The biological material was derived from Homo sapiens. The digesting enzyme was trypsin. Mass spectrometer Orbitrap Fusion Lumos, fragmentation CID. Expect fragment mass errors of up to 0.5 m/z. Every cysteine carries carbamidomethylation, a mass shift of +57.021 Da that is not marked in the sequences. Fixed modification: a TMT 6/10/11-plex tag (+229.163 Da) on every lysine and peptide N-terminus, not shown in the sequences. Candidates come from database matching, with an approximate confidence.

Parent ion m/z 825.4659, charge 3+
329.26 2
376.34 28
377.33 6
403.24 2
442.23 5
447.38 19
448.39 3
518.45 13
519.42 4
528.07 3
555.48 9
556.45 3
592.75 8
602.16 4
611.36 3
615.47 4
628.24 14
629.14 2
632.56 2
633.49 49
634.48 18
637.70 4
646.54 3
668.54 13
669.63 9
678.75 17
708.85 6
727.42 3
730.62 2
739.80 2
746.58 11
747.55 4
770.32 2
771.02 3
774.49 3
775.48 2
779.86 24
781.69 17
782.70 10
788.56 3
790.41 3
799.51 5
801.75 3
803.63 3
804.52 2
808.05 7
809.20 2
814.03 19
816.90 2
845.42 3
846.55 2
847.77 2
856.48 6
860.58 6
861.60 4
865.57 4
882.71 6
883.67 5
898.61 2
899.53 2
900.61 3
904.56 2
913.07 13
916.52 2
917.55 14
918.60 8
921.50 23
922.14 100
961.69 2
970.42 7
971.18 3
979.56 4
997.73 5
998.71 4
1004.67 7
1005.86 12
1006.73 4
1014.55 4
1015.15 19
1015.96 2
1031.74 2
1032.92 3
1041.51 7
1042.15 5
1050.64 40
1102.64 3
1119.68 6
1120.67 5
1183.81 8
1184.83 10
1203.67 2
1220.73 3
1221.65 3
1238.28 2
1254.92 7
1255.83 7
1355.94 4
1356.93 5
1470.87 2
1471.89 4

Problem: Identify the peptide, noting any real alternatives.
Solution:
1. VLIIITDGEATDSGNIDAAK | 99%

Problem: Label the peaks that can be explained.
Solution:
ion	m/z
b1	329.26
y1	376.34
y1 iso1	377.33
y2	447.38
y2 iso1	448.39
y3	518.45
y3 iso1	519.42
b3	555.48
b3 iso1	556.45
y4-18	615.47
b10(2+)	628.24
y4	633.49
y4 iso1	634.48
y11(2+)	646.54
b4	668.54
b11(2+)	678.75
y5	746.58
y5 iso1	747.55
b13(2+)	779.86
b5	781.69
b5 iso1	782.70
b14(2+)	808.05
y6	860.58
y6 iso1	861.60
b6	882.71
b6 iso1	883.67
y7-18	899.53
y7	917.55
y7 iso1	918.60
b16(2+)	921.50
b7	997.73
y8	1004.67
b18-18(2+)	1005.86
y9-17	1102.64
y9	1119.68
y9 iso1	1120.67
b9	1183.81
y10	1220.73
y10 iso1	1221.65
b10	1254.92
b11	1355.94
b12	1470.87

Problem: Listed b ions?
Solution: b1, b3, b4, b5, b6, b7, b9, b10, b11, b12, b13, b14 and b16.

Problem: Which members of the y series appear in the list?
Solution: y1, y2, y3, y4, y5, y6, y7, y8, y9, y10 and y11.